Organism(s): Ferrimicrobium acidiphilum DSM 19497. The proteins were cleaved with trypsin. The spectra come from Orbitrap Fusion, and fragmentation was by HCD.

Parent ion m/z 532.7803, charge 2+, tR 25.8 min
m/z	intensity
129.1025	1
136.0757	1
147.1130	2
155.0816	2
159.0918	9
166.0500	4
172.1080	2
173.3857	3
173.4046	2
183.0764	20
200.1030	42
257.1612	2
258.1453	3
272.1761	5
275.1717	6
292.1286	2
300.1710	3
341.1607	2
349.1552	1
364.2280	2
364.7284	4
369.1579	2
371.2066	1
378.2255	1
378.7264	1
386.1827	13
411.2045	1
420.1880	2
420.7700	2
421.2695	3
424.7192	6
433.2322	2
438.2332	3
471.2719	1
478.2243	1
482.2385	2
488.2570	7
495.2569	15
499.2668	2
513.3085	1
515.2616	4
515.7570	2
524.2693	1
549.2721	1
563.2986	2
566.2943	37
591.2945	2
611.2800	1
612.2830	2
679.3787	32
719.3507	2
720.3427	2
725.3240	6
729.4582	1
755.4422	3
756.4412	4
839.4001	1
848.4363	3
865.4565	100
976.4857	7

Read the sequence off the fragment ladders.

A precursor at m/z 532.7803 with charge 2+ means a neutral mass of 1063.546 Da.

y ladder, starting at 19.018 for water plus a proton, read from the C-terminus:
y1 147.1130: +128.0952 = K
y2 275.1717: +128.0587 = Q
y3 438.2332: +163.0615 = Y
y4 495.2569: +57.0237 = G
y5 566.2943: +71.0374 = A
y6 679.3787: +113.0844 = L/I
y7 865.4565: +186.0778 = W
Step from the last y ion to MH+: 199.10 = maybe A + Q; order not shown

b ions read from the N-terminal end; the starting point is a proton (1.007):
b2 200.1030: +199.0957 = maybe A + Q; order not shown
b3 386.1827: +186.0797 = W
b4 499.2668: +113.0841 = L/I

So far the sequence reads <gap 199.0957>WLAGYQK, with masses in place of the unread parts. L = Leu or Ile.

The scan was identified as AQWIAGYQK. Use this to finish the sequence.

- AQ: calculated 199.096, observed 199.0957
Its calculated mass is 1063.545 Da, and the precursor gives 1063.546.

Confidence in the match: 0.99
Peak assignments: y1-H2O+ (129.1025), Y immonium (136.0757), y1+ (147.1130), W immonium (159.0918), a2+ (172.1080), b2-NH3+ (183.0764), b2+ (200.1030), y2-H2O+ (257.1612), y2-NH3+ (258.1453), internal WI-CO (272.1761), y2+ (275.1717), internal YQ (292.1286), internal WI (300.1710), b3-NH3+ (369.1579), internal WIA (371.2066), b3+ (386.1827), internal AGYQ (420.1880), y7-NH3++ (424.7192), y7++ (433.2322), y3+ (438.2332), a4+ (471.2719), b4-NH3+ (482.2385), y4+ (495.2569), b4+ (499.2668), p-NH3++ (524.2693), y5-NH3+ (549.2721), y5+ (566.2943), y6+ (679.3787), y7-NH3+ (848.4363), y7+ (865.4565), y8-NH3+ (976.4857)